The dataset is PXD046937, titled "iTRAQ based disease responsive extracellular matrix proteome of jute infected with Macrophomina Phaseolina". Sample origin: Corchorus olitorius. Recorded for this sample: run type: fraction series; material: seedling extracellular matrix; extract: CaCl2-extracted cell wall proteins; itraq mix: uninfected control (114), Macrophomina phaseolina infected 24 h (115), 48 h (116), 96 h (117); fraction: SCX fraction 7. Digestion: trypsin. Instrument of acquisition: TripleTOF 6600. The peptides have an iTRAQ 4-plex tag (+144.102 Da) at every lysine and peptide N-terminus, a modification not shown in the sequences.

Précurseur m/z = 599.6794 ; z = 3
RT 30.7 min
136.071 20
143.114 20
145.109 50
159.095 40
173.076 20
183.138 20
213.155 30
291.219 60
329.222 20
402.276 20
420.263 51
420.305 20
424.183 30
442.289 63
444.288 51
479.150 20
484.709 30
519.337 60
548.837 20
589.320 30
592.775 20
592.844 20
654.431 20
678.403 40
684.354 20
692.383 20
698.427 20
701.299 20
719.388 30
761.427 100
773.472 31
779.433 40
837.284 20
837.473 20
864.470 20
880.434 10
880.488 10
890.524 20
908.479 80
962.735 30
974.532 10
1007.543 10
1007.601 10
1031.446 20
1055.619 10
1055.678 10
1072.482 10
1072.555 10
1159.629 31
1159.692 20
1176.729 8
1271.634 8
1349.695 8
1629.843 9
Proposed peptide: LVSYATEVTAVVEK, very strong
Mods: only the fixed ones
Chemical formula: C76[13C]6H137N17[15N]2O25
Calculated mass: 1796.0175 Da
Precursor mass error: -0.6 ppm
Cleavages seen: 8 of 13
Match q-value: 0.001
Stretches of unproven order: L1-S3, Y4-A5, T9-V11
Fragment annotation: 291.22 [y1], 420.26 [y2], 519.34 [y3], 444.29 [b3], 678.40 [b5], 779.43 [b6], 908.48 [b7], 1007.54 [b8], 773.47 [y6-NH3], 761.43 [b6-H2O], 880.49 [a7], 145.11 [cleaved tag]